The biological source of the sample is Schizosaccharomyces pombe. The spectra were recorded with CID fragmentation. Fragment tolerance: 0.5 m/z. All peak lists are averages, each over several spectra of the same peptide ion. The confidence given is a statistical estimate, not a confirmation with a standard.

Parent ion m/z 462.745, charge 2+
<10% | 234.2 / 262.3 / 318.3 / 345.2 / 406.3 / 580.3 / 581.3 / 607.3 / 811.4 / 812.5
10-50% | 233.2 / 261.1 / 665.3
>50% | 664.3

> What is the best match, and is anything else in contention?
LFGFDPTK
Assignment confidence: almost certain

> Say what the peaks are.
y6 at 664.3 | a2 at 233.2 | y6 13C at 665.3 | b2 at 261.1 | y3 at 345.2 | y7 at 811.4 | b5 at 580.3 | y5 at 607.3 | y7²⁺ at 406.3 | y7 13C at 812.5 | b5 13C at 581.3